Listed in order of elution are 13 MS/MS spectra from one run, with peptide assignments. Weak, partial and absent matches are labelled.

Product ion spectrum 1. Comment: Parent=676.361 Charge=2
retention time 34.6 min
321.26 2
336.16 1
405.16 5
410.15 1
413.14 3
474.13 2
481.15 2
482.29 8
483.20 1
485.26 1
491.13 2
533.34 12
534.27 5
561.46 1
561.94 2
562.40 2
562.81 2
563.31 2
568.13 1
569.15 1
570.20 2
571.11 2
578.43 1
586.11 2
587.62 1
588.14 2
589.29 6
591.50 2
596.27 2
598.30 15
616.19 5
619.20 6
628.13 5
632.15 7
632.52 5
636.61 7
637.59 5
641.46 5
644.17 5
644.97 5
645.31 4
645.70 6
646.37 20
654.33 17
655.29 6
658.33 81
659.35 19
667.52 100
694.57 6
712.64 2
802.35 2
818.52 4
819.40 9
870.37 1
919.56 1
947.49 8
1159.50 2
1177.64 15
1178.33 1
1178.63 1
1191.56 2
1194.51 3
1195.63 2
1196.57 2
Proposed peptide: no reliable match
Observed mass: 1350.707 Da

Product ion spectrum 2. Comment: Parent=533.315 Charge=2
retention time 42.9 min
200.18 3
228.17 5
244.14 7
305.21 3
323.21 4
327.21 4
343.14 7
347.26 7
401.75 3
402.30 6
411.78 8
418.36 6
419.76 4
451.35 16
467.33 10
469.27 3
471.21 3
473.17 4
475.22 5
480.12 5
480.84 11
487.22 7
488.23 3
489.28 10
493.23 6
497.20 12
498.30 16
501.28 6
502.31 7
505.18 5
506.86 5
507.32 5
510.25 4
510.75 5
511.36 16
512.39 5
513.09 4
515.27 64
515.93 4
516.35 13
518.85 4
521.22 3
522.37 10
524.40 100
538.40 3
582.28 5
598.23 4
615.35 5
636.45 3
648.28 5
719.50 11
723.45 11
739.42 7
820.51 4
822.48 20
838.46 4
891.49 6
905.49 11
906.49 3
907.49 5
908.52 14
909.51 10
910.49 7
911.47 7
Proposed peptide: [+304.2071]-LATETAR (weak, 50%)
Observed mass: 1064.615 Da
Labelled peaks: 347.26 y3, 648.28 y6, 418.36 b1, 489.28 b2, 719.50 b4, 820.51 b5, 891.49 b6, 228.17 y2-H2O, 524.40 parent-H2O^2+

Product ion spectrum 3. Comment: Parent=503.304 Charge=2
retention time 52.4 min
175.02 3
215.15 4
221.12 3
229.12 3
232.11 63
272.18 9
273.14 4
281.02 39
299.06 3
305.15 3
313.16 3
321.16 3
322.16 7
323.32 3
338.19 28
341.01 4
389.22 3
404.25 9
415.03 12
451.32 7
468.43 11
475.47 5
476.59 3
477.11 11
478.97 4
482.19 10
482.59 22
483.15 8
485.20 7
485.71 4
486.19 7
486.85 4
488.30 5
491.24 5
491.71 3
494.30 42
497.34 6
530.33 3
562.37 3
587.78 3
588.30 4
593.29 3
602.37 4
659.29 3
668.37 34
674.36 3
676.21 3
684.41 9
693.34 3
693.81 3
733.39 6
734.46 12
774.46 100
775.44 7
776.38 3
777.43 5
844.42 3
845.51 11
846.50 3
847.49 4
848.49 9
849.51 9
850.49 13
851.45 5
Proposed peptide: [+304.2071]-VAALDGR (very weak, 10%); else [+304.2071]-VAAIDGR (very weak, 10%); else [+304.2071]-VLAADGR (very weak, 10%)
Observed mass: 1004.593 Da
Labelled peaks for the leading candidate: 175.02 y1, 232.11 y2, 602.37 y6, 404.25 b1, 659.29 b4, 774.46 b5, 215.15 y2-NH3, 494.30 parent-H2O^2+, 775.44 b5 iso1

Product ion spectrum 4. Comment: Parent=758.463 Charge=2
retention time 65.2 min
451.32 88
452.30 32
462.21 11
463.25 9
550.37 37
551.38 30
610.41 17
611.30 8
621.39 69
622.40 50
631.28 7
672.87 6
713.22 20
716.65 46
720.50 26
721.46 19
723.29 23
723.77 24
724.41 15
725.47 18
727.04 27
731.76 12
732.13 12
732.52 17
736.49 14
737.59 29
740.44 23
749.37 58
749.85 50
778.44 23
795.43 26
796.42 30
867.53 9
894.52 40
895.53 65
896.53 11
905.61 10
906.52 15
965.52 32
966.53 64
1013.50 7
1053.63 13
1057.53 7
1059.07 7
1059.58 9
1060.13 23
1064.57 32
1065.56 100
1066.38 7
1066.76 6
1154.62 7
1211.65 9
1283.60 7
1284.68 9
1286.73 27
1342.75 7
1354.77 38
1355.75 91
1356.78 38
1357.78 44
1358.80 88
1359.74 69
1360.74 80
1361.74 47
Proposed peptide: [+304.2071]-GTFNAVAVK[+304.2071] as its M+1 isotope (strong, 90%)
Chemical formula: C57[13C]14H117N13[15N]4O18
Backbone bonds with an ion: 7 of 8
Observed mass: 1514.911 Da (M+1 peak)
Order not shown by the fragments: G1-T2
Labelled peaks: 451.32 y1, 550.37 y2, 621.39 y3, 720.50 y4, 905.61 y6, 463.25 b2, 610.41 b3, 724.41 b4, 795.43 b5, 894.52 b6, 965.52 b7, 1064.57 b8, 778.44 b5-NH3, 452.30 y1 iso1, 611.30 b3 iso1

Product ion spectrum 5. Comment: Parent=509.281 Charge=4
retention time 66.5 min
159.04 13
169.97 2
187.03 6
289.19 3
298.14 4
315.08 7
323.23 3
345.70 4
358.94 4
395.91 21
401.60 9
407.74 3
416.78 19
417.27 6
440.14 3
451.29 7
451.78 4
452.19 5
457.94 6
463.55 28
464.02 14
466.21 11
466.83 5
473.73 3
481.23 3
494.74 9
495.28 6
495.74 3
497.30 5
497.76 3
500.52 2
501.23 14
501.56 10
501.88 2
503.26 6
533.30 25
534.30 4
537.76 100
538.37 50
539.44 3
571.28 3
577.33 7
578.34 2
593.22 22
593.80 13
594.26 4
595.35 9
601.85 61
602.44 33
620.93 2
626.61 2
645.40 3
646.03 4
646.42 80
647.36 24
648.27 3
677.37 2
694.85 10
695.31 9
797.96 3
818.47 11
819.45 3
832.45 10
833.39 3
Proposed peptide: none found
Observed mass: 2033.095 Da

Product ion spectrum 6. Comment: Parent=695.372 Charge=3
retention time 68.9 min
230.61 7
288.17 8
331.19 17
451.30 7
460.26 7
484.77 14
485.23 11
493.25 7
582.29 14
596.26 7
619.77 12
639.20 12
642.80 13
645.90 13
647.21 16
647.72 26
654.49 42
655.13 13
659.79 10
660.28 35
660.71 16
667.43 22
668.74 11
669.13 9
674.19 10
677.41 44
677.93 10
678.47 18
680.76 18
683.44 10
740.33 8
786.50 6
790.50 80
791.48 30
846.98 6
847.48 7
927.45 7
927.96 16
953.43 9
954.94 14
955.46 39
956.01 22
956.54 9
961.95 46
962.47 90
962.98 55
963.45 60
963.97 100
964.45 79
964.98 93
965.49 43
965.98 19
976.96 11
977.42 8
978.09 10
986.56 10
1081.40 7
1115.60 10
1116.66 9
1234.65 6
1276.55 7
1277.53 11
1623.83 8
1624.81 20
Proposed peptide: unidentified
Observed mass: 2083.094 Da

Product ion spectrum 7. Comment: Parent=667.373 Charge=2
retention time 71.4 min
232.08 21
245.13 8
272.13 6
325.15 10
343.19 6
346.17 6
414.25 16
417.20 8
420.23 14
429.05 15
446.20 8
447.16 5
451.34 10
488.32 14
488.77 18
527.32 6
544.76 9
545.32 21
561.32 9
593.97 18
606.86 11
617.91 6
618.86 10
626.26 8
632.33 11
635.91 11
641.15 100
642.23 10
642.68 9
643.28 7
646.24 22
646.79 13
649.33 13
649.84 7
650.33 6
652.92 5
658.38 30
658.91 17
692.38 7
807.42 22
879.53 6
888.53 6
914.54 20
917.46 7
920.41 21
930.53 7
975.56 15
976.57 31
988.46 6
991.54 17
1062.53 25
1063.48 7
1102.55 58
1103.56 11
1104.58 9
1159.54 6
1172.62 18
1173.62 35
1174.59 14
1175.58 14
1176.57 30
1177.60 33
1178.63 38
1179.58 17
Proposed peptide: [+304.2071]-DLLGNLGDGR (weak, 55%); else [+304.2071]-DVVLDAANGR (very weak, 5%)
Observed mass: 1332.731 Da
Labelled peaks for the leading candidate: 232.08 y2, 914.54 y9, 420.23 b1, 646.24 b3, 930.53 b6, 1102.55 b8, 1159.54 b9, 658.38 parent-H2O^2+, 1103.56 b8 iso1

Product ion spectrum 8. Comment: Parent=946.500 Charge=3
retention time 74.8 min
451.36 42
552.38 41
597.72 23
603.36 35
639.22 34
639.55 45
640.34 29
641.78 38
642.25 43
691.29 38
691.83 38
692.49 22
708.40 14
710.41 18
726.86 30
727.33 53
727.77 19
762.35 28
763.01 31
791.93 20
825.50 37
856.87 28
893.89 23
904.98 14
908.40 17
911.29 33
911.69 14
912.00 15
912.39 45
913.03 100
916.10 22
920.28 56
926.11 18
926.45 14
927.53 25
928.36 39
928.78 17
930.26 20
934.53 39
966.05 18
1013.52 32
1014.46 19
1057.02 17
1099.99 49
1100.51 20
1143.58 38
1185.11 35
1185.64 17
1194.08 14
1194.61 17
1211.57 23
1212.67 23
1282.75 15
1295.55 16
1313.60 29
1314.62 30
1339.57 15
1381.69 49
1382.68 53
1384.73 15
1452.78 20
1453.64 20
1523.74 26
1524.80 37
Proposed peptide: no peptide assigned
Observed mass: 2836.478 Da

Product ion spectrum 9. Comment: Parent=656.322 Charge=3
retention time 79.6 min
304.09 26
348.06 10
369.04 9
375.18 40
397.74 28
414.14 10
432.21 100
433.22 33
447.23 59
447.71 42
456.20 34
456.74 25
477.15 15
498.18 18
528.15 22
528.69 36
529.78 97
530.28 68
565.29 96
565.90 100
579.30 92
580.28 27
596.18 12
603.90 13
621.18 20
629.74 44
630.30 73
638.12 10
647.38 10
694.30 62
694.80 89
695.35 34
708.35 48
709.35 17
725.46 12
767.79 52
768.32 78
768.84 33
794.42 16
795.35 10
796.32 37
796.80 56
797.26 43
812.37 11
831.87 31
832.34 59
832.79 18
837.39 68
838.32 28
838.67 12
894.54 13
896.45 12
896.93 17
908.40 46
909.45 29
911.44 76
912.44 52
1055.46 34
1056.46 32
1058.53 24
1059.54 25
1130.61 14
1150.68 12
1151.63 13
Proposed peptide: [+304.2071]-QYESVFAEEFGAER as its M+1 isotope (strong, 90%)
Chemical formula: C82[13C]7H129N19[15N]2O29
Backbone bonds with an ion: 12 of 13
Observed mass: 1965.944 Da (M+1 peak)
Order not shown by the fragments: Q1-Y2
Labelled peaks: 304.09 y2, 375.18 y3, 432.21 y4, 579.30 y5, 708.35 y6, 837.39 y7, 908.40 y8, 1055.46 y9, 528.69 y9^2+, 596.18 b2, 725.46 b3, 812.37 b4, 911.44 b5, 1058.53 b6, 565.29 b7^2+, 630.30 b8^2+, 694.80 b9^2+, 768.32 b10^2+, 796.80 b11^2+, 832.34 b12^2+, 896.45 b13^2+, 414.14 y4-H2O, 794.42 b4-H2O, 894.54 b5-NH3, 580.28 y5 iso1, 709.35 y6 iso1, 838.32 y7 iso1, 909.45 y8 iso1, 912.44 b5 iso1

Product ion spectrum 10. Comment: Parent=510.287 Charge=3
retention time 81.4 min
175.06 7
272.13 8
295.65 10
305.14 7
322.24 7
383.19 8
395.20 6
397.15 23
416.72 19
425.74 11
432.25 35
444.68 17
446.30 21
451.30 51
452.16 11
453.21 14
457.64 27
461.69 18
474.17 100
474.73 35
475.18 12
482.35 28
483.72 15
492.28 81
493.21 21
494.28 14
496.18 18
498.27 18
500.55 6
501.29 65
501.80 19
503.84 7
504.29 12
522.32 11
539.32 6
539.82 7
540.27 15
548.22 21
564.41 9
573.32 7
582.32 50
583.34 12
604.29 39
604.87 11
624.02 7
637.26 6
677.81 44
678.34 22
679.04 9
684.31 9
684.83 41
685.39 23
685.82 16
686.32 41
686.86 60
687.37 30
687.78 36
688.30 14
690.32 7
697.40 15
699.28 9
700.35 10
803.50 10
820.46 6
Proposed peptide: [+304.2071]-ERIEDFLFR (strong, 90%)
Chemical formula: C64[13C]7H110N16[15N]2O19
Backbone bonds with an ion: 5 of 8
Observed mass: 1527.839 Da
Order not shown by the fragments: E1-R2, I3-E4, F6-L7
Labelled peaks: 175.06 y1, 322.24 y2, 582.32 y4, 697.40 y5, 295.65 b2^2+, 416.72 b4^2+, 474.17 b5^2+, 604.29 b7^2+, 677.81 b8^2+, 305.14 y2-NH3, 573.32 b2-NH3, 685.39 b3-H2O, 548.22 y8^2+ or b6^2+, 504.29 parent-H2O^3+, 583.34 y4 iso1

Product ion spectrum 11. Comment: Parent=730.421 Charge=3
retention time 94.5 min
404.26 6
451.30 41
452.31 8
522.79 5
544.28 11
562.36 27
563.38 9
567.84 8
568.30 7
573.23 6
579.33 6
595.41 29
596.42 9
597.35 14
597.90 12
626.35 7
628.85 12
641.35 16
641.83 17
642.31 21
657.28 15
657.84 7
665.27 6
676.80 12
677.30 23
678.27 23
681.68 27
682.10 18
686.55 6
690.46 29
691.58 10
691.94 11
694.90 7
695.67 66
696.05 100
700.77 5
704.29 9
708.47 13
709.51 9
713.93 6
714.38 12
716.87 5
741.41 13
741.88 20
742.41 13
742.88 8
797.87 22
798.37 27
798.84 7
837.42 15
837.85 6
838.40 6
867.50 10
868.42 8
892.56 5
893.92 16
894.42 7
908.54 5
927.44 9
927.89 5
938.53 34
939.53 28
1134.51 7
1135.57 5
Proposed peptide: [+304.2071]-YAAAEPRRAAIVEAALGR (weak, 50%)
Observed mass: 2188.241 Da
Labelled peaks: 642.31 y12^2+, 690.46 y13^2+, 681.68 b10^2+ or y13-H2O^2+

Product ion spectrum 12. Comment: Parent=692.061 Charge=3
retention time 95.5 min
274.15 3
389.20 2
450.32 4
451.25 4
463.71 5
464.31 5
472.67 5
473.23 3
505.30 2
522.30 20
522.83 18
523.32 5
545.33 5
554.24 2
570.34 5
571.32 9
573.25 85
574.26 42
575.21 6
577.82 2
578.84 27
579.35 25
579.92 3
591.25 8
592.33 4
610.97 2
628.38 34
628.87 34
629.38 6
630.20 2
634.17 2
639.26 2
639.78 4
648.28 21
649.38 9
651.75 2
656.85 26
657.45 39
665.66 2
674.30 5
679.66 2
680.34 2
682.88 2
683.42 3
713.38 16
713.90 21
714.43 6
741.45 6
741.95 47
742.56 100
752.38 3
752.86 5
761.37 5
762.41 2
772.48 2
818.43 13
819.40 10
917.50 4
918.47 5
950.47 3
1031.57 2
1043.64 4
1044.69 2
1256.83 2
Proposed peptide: not identified
Observed mass: 2073.161 Da

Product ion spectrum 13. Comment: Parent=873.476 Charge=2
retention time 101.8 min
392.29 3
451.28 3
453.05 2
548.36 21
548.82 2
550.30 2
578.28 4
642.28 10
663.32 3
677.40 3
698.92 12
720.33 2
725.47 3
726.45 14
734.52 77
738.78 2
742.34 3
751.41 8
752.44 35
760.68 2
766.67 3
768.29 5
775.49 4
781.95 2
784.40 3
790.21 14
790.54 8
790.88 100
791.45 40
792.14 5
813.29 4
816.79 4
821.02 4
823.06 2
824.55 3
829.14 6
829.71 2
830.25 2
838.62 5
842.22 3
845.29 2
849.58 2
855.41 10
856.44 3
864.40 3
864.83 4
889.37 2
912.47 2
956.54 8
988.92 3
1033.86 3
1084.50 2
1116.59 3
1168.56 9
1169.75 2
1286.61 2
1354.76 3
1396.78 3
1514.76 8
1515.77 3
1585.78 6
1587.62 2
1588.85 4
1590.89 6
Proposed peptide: no peptide assigned
Observed mass: 1744.937 Da

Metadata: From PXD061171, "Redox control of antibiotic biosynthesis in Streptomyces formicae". Organism of origin: Streptomyces formicae. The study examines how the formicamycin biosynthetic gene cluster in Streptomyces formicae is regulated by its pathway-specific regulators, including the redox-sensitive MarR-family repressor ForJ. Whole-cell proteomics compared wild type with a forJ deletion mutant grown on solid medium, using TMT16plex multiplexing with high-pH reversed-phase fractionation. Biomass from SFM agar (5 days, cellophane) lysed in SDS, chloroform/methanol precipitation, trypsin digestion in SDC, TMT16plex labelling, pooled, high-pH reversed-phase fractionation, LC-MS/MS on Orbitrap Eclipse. Sample conditions: material: whole-cell biomass; medium: SFM agar; time: 5 days growth. Enzyme used for proteolysis: trypsin. Spectra were recorded on Orbitrap Eclipse using CID fragmentation. The fragment scans are low resolution (about ±0.5 m/z).